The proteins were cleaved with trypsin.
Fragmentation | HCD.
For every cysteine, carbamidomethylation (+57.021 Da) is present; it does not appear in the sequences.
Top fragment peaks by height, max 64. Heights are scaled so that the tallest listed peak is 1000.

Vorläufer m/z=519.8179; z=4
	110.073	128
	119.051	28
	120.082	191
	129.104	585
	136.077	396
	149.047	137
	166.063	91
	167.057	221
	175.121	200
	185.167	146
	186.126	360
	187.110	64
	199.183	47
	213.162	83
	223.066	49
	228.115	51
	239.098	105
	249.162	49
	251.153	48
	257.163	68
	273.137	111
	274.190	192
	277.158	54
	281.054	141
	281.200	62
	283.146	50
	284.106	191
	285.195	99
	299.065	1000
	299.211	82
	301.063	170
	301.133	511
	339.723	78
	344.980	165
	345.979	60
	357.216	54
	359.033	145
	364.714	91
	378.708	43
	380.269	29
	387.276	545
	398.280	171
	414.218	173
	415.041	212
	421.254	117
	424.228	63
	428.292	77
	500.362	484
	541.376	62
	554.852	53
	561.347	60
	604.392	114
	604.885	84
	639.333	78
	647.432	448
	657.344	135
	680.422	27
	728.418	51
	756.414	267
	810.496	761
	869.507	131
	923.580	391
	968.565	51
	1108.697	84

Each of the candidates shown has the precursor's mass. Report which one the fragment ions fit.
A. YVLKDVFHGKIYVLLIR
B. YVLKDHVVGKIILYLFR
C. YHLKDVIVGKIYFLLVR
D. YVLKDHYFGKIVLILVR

Option: C; peptide: YHLKDVIVGKIYFLLVR.

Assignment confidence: 99%
Ion assignments: 110.073 imm H, 120.082 imm F, 136.077 imm Y, 175.121 y1, 185.167 int. VI-28, 186.126 int. GK, 213.162 int. VI, 249.162 int. IY-28, 251.153 int. HL, 257.163 y2-17, 273.137 a2, 274.190 y2, 277.158 int. IY, 285.195 int. VGK, 299.211 int. GKI, 301.133 b2, 357.216 int. LKD, 378.708 b6(2+), 387.276 y3, 398.280 int. IVGK, 414.218 b3, 424.228 int. IYF, 500.362 y4, 554.852 y9(2+), 604.392 y10(2+), 639.333 b5-18, 647.432 y5, 657.344 b5, 728.418 a6, 756.414 b6, 810.496 y6, 923.580 y7, 968.565 b8, 1108.697 y9